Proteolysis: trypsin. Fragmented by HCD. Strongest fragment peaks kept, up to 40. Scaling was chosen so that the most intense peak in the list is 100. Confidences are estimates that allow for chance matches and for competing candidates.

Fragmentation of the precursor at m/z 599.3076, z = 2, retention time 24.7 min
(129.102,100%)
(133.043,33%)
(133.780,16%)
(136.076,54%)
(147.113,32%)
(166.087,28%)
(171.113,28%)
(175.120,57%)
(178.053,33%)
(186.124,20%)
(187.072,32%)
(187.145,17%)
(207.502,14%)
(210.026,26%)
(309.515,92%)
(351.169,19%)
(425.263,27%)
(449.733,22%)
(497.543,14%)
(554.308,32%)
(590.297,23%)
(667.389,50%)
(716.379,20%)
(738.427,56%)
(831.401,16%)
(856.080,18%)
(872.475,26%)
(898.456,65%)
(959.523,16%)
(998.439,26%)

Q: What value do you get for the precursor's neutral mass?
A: 1196.601 Da, which is the difference m/z − 1.00728 multiplied by 2.

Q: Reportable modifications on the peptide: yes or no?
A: Yes, it bears carbamidomethylation on C4.

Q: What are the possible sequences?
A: EGIC[Carbamidomethyl]ALEHIR, probability 0.99

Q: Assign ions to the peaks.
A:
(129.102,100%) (none)
(133.043,33%) (C(cam) immonium)
(133.780,16%) (none)
(136.076,54%) (none)
(147.113,32%) (none)
(166.087,28%) (none)
(171.113,28%) (none)
(175.120,57%) (y1)
(178.053,33%) (none)
(186.124,20%) (none)
(187.072,32%) (b2)
(187.145,17%) (none)
(207.502,14%) (none)
(210.026,26%) (none)
(309.515,92%) (none)
(351.169,19%) (none)
(425.263,27%) (y3)
(449.733,22%) (y7^2+)
(497.543,14%) (none)
(554.308,32%) (y4)
(590.297,23%) (prec-H2O^2+)
(667.389,50%) (y5)
(716.379,20%) (none)
(738.427,56%) (y6)
(831.401,16%) (none)
(856.080,18%) (none)
(872.475,26%) (none)
(898.456,65%) (y7)
(959.523,16%) (none)
(998.439,26%) (none)

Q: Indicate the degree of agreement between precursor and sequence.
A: Taking 599.3059 as the calculated m/z, the error equals +2.9 ppm.

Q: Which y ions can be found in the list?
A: y1, y3, y4, y5, y6 and y7.